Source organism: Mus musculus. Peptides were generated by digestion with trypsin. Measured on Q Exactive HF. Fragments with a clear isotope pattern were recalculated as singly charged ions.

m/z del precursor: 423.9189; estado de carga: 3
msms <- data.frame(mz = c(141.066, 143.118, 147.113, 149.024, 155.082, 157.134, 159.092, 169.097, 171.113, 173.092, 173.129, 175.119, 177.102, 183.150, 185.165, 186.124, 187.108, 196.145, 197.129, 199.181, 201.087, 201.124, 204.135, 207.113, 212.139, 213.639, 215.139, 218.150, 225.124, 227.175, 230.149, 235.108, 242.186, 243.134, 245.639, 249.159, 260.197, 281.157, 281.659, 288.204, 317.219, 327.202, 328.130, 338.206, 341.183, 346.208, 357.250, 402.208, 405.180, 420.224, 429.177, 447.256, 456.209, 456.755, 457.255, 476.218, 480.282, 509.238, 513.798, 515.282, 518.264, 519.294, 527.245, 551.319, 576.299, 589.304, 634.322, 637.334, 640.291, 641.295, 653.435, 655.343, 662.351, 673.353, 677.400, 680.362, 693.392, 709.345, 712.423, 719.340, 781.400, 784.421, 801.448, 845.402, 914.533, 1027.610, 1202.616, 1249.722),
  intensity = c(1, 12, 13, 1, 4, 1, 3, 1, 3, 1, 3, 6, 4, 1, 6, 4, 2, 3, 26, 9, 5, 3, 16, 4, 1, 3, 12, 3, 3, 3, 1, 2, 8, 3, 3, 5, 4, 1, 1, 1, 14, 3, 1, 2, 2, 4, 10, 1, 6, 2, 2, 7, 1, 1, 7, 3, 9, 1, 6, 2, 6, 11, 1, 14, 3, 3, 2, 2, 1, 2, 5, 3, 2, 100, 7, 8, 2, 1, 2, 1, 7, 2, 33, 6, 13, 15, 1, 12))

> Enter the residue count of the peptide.
11 residues.

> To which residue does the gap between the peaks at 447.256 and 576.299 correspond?
It works out to 129.043, which fits glutamate (E) (residue mass 129.043).

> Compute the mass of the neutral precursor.
A neutral mass of 1268.735 Da follows from (m/z − 1.00728) × 3.

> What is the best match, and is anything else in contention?
ELLLKPETQAK [99%]

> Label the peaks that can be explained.
147.11 is y1, 199.18 is int LL-CO, 201.12 is y2-NH3, 215.14 is a2, 218.15 is y2, 225.12 is b2-H2O, 227.18 is int LL, 242.19 is int LK, 243.13 is b2, 338.21 is b3-H2O, 346.21 is y3, 447.26 is y4, 456.21 is int PETQ, 527.25 is int PETQA, 576.30 is y5, 655.34 is y6-H2O, 673.35 is y6, 784.42 is y7-NH3, 801.45 is y7, 914.53 is y8, 1027.61 is y9